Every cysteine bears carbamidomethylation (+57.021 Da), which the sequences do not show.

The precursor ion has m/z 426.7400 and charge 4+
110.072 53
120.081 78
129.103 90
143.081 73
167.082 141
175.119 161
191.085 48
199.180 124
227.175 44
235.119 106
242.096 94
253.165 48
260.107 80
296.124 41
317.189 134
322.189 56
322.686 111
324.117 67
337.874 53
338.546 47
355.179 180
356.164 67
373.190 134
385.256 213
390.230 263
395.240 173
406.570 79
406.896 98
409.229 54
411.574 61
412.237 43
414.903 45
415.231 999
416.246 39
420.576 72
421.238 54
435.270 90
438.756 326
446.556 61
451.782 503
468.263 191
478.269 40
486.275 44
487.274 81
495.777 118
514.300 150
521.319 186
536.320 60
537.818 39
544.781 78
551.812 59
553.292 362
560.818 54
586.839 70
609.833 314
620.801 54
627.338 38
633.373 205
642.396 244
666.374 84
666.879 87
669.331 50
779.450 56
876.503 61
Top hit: QMLLLDNPHKEPIR, probability 0.90
Modifications: none; Elemental formula: C75H126N22O21S; Explained intensity: 47%; Neutral mass: 1702.931 Da; Residues whose order the peaks leave open: Q1-M2, P12-I13
Ions assigned: y9^2 553.292 | y7^2 438.756 | y10^2 609.833 | y6^2 390.230 | y5 642.396 | y3 385.256 | b4-H2O 468.263 | b3-H2O 355.179 | y1 175.119 | y4 514.300 | b3 373.190 | int(LL-CO) 199.180 | y8^2 495.777 | int(PH) 235.119 | y10^3 406.896 | b2-H2O 242.096 | y11^2 iso1 666.879 | y11^2 666.374 | b2 260.107 | y9-NH3^2 544.781 | b3-NH3 356.164 | y7 876.503 | y6 779.450 | imm(H) 110.072 | b4 486.275 | int(LL) 227.175

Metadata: Sample organism: Homo sapiens. The fragments were produced by HCD.